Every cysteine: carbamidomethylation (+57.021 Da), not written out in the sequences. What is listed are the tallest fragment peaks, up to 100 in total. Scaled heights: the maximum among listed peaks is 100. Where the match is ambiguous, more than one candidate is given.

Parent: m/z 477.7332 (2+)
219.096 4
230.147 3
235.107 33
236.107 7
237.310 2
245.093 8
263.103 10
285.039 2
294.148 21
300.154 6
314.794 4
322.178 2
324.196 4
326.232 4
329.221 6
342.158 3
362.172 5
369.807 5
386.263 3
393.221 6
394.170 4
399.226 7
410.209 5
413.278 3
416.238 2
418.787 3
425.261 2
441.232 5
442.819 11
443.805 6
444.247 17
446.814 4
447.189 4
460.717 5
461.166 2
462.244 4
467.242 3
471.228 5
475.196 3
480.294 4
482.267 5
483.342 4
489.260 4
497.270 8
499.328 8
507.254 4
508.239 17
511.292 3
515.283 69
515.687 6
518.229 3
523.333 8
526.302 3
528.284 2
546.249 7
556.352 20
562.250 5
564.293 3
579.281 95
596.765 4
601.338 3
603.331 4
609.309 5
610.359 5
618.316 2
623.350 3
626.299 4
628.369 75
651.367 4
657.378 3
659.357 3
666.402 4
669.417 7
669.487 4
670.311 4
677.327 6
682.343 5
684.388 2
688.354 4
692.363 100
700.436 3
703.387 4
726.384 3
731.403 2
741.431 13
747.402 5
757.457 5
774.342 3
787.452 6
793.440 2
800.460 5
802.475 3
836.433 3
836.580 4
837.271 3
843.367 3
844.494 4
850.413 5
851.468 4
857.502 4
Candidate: DFLADVM[Oxidation]K
Confidence: confident
Elemental formula: C42H67N9O14S; Error: -1.0 ppm; Matched intensity: 56%; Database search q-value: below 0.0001; Source protein: Porin (SAMN05444388_101124, A0A1M5FVJ1); Residues: 155-162; Taxon: Flavobacterium johnsoniae
Labelled peaks:
- a2, 235.11
- b2-H2O, 245.09
- b2, 263.10
- y2, 294.15
- int LAD, 300.15
- y3-CH4SO, 329.22
- y3, 393.22
- int LADV, 399.23
- y4-CH4SO, 444.25
- y4, 508.24
- y5-CH4SO, 515.28
- b5, 562.25
- y5, 579.28
- y6-CH4SO, 628.37
- y6, 692.36

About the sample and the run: The sample under study is from Flavobacterium johnsoniae. The proteins were cleaved with trypsin. Instrument = timsTOF Pro.